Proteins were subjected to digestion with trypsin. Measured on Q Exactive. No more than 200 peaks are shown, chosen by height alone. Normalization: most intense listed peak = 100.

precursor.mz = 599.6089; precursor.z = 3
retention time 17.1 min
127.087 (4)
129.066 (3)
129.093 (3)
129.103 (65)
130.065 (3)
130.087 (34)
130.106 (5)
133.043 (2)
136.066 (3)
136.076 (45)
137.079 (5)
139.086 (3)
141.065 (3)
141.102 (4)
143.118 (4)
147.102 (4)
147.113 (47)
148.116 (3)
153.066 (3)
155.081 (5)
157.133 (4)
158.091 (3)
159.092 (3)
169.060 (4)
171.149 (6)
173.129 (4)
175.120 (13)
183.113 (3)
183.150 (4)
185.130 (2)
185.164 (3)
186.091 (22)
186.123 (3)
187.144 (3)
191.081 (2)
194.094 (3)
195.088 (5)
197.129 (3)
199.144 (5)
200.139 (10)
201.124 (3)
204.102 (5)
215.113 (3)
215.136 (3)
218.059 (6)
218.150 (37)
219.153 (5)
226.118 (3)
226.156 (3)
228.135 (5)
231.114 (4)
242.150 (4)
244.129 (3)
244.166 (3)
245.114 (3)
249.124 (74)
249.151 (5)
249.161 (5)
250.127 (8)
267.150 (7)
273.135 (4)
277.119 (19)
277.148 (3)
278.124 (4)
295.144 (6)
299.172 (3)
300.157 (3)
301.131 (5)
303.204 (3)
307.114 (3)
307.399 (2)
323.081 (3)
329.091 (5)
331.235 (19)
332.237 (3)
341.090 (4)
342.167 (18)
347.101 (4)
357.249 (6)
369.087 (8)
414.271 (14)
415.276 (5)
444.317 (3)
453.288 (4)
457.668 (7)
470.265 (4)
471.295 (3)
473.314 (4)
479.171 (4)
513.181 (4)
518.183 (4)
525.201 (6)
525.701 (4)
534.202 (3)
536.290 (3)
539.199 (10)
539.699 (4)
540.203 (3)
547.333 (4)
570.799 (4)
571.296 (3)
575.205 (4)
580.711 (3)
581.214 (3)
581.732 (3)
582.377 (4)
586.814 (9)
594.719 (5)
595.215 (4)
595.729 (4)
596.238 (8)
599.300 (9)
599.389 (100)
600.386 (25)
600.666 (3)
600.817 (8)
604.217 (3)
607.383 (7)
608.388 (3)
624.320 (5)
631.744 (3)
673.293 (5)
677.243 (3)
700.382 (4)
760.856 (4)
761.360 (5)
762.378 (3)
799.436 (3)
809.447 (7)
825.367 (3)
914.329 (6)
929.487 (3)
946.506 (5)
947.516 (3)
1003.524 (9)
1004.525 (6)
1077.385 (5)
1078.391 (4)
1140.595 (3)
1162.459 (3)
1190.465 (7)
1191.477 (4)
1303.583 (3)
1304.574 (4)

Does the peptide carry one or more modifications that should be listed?
Yes, specifically carbamidomethylation on C4.

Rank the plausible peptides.
FEGC[Carbamidomethyl]YHGHSDYLLAK (0.99)

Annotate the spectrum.
129.103 -> y(1)-H2O | 130.087 -> y(1)-NH3 | 130.106 -> y(1)-H2O isotope | 133.043 -> imm(C(cam)) | 136.076 -> imm(Y) | 137.079 -> imm(Y) isotope | 147.113 -> y(1) | 148.116 -> y(1) isotope | 157.133 -> int. LA-CO | 185.130 -> int. LA | 195.088 -> int. HG | 200.139 -> y(2)-H2O | 201.124 -> y(2)-NH3 | 218.059 -> int. GC[Carbamidomethyl] | 218.150 -> y(2) | 219.153 -> y(2) isotope | 249.124 -> a(2) | 250.127 -> a(2) isotope | 273.135 -> int. YH-CO | 277.119 -> b(2) | 278.124 -> b(2) isotope | 301.131 -> int. YH | 329.091 -> int. EGC[Carbamidomethyl]-H2O | 331.235 -> y(3) | 332.237 -> y(3) isotope | 347.101 -> int. EGC[Carbamidomethyl] | 444.317 -> y(4) | 518.183 -> int. GC[Carbamidomethyl]YH | 570.799 -> y(10)++ | 571.296 -> y(10)++ isotope | 607.383 -> y(5) | 608.388 -> y(5) isotope | 677.243 -> b(11)++ | 760.856 -> y(13)++ | 761.360 -> y(13)++ isotope | 809.447 -> y(7) | 825.367 -> y(14)++ | 929.487 -> y(8)-NH3 | 946.506 -> y(8) | 947.516 -> y(8) isotope | 1003.524 -> y(9) | 1004.525 -> y(9) isotope | 1140.595 -> y(10)